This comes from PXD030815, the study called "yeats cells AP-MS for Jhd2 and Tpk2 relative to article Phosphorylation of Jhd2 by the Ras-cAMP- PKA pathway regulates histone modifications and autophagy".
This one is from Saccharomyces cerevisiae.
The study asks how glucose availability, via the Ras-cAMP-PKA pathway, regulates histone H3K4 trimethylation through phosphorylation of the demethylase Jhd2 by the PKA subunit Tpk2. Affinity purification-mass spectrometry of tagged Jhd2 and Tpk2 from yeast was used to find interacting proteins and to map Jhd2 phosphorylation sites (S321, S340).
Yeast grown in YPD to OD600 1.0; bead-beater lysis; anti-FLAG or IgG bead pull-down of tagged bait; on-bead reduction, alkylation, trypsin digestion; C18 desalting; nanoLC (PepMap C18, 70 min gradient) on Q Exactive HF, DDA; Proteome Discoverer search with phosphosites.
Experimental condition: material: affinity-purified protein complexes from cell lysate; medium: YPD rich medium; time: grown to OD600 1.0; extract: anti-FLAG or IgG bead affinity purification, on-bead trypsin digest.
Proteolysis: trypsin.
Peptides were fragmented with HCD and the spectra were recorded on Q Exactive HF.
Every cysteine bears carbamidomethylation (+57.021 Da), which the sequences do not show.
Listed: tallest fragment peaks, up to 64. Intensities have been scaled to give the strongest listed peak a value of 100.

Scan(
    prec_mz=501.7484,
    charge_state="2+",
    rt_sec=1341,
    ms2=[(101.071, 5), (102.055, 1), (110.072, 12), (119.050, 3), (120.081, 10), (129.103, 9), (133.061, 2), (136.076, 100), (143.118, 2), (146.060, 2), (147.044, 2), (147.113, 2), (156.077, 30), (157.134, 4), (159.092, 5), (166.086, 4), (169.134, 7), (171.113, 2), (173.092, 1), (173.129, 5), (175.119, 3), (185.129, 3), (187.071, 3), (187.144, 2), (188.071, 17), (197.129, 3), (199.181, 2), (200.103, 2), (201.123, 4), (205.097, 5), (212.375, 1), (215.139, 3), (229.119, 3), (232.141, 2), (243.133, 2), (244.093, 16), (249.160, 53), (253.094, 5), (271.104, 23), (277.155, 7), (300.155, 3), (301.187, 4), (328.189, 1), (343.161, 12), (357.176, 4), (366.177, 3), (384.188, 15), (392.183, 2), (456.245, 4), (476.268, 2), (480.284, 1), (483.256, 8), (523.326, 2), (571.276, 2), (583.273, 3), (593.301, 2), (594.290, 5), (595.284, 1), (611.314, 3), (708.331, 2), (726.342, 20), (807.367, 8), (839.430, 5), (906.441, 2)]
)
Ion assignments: {"136.076": "imm(Y)", "249.160": "a2+", "156.077": "y1+", "271.104": "y2+", "726.342": "y6+", "244.093": "int DQ", "384.188": "y3+", "110.072": "imm(H)", "343.161": "int DQV", "483.256": "y4+", "277.155": "b2+", "253.094": "y2-H2O+", "101.071": "imm(Q)", "594.290": "y5-NH3+", "839.430": "y7+", "201.123": "int LD-CO", "456.245": "int LDQV", "357.176": "int LDQ", "229.119": "int LD", "366.177": "y3-H2O+", "611.314": "y5+", "392.183": "b3+", "708.331": "y6-H2O+", "593.301": "y5-H2O+", "328.189": "int VLD"}
Sequence: YLDQVLDH
Reliability: confident, 99%
Mods: none | Elemental formula: C45H67N11O15 | Calculated mass: 1001.4818 Da | Explained intensity: 72% | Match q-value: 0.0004 | Source protein: Large ribosomal subunit protein uL22B (RPL17B, P46990) | Position in protein: 47-54 | Organism: Saccharomyces cerevisiae | Precursor neutral mass: 1001.482 Da | Termini: one end was not made by the enzyme | Stretches of unproven order: none